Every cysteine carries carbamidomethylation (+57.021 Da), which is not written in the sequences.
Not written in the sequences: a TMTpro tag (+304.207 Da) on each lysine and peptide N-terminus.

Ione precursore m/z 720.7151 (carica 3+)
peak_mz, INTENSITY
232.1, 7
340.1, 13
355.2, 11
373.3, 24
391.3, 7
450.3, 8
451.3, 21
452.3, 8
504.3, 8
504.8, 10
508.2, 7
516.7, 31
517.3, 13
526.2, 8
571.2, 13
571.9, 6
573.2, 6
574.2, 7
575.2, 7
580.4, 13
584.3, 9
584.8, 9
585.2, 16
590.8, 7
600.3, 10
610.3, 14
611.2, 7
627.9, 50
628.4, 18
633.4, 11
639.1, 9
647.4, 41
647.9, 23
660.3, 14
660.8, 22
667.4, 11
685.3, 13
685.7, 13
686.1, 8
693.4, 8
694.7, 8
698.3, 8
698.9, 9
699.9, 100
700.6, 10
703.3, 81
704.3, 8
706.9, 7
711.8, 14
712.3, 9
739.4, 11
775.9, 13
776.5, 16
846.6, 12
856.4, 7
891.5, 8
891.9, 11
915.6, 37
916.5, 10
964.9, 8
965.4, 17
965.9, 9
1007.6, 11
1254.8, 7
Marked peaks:
y2 232.1
y4 450.3
y5 610.3
b6 1007.6
b6^2+ 504.3
b11^2+ 775.9
b13^2+ 891.9
b14^2+ 965.4
y5 M+1 611.2
Top candidate: YDVLLVSDEVICAFGR (prob. 90%)
PTMs: only the fixed ones
Chemical formula: C91[13C]7H155N21[15N]2O29S
Mass error: -1.0 ppm
Matched intensity: 10%
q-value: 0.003

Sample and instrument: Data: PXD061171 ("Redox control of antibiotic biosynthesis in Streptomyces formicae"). This one is from Streptomyces formicae. Recorded for this sample: material: whole-cell biomass; medium: SFM agar; time: 5 days growth. The proteins underwent trypsin digestion. Peptides were fragmented with CID and the spectra were recorded on Orbitrap Eclipse. Fragments were measured at unit resolution, so match them within 0.5 m/z.